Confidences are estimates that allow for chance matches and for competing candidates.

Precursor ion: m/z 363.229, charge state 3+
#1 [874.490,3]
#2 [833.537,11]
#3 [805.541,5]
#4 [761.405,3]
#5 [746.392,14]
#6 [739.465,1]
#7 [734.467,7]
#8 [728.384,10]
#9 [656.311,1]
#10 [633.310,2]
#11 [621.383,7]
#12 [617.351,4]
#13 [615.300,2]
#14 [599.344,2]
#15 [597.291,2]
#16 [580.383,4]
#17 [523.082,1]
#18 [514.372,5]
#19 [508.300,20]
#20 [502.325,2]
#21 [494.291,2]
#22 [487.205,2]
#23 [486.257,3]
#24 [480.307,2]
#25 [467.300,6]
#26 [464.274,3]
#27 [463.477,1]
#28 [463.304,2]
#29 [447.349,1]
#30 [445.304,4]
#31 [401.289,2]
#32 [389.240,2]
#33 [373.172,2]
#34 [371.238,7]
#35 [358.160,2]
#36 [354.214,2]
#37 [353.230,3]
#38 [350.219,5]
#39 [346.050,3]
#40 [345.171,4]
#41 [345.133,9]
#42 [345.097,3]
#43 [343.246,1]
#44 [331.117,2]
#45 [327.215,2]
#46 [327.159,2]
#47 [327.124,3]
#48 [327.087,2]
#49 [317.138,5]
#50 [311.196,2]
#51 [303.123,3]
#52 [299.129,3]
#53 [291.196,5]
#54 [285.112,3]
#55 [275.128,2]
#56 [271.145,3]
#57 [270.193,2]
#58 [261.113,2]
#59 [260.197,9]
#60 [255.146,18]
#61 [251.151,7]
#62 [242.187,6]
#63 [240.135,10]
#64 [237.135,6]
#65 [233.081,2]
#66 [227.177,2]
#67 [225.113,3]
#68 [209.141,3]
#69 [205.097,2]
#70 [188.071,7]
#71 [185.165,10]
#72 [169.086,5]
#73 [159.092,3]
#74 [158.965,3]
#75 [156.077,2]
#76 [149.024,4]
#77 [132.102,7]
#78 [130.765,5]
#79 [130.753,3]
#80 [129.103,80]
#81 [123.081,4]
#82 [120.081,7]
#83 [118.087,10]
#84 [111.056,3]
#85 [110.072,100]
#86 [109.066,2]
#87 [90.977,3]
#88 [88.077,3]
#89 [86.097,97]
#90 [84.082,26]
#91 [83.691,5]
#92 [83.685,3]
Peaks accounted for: 118.087 y1 +V, 255.146 y2 +H, 354.214 y3 +V, 467.300 y4 +L, 580.383 y5 +L, 270.193 b2 +RL, 371.238 b3 +T, 508.300 b4 +H, 621.383 b5 +L, 311.196 b5²⁺, 734.467 b6 +L, 833.537 b7 +V, 237.135 y2-H2O, 353.230 b3-H2O, 343.246 a3, 480.307 a4, 805.541 a7, 227.177 int LL, 251.151 int HL, 350.219 int LVH, 463.304 int HLLV, 86.097 imm. L/I, 110.072 imm. H
Top candidate: RLTHLLVHV
Certainty: firm, 99%
Mods: none; Backbone bonds with an ion: 7 of 8; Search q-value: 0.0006; Residues whose order the peaks leave open: R1-L2

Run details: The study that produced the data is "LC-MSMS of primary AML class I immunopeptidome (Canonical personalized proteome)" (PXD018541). Organism(s): Homo sapiens. Sample conditions: material: leukemic blasts; clinical group: acute myeloid leukemia; extract: MHC class I peptides. These peptides were analyzed without prior protease digestion. Spectra were acquired on Q Exactive HF.